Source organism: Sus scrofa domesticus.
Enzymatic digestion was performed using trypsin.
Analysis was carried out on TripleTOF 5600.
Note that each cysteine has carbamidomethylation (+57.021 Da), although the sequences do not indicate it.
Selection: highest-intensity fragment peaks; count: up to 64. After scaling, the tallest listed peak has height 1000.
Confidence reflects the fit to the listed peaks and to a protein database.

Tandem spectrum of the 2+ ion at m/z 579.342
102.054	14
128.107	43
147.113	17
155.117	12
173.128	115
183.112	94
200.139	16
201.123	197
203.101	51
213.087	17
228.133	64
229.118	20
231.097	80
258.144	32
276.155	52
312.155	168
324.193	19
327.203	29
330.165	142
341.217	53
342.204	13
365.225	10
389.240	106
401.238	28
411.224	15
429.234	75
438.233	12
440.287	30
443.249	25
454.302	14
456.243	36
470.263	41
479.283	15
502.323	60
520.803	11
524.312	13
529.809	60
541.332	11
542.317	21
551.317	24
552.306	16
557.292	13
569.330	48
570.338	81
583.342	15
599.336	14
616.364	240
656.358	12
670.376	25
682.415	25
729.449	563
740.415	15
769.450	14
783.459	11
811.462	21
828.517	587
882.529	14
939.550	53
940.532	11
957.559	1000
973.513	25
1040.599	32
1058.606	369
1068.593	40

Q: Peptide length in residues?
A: 10 amino acid residues.

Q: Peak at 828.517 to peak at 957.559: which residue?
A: The peaks are 129.042 apart, matching glutamate (E) with residue mass 129.043.

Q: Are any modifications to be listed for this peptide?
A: Nope.

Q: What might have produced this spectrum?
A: VTEVINILEK
Certainty: confident

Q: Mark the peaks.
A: immonium E 102.054 | y1 147.113 | a2 173.128 | b2-H2O 183.112 | int. IN-CO 200.139 | b2 201.123 | int. TE-CO 203.101 | int. TE-H2O 213.087 | int. IN 228.133 | int. EV 229.118 | int. TE 231.097 | y2-H2O 258.144 | y2 276.155 | b3-H2O 312.155 | int. EVI-H2O 324.193 | int. VIN 327.203 | b3 330.165 | int. INI 341.217 | int. EVI 342.204 | y6²⁺ 365.225 | y3 389.240 | a4 401.238 | b4-H2O 411.224 | b4 429.234 | int. VINI 440.287 | int. TEVI 443.249 | int. INIL 454.302 | int. EVIN 456.243 | int. NILE 470.263 | y8²⁺ 479.283 | y4 502.323 | y9-H2O²⁺ 520.803 | b5-H2O 524.312 | y9²⁺ 529.809 | b5 542.317 | prec-H2O²⁺ 570.338 | y5-NH3 599.336 | y5 616.364 | b6 656.358 | y6 729.449 | b7 769.450 | y7 828.517 | b8 882.529 | y8-H2O 939.550 | y8-NH3 940.532 | y8 957.559 | y9-H2O 1040.599 | y9 1058.606

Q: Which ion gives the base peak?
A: The peak at m/z 957.559 is the ion y8, which here means the last 8 residues (EVINILEK), charge 1+.

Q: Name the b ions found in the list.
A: b2, b3, b4, b5, b6, b7 and b8.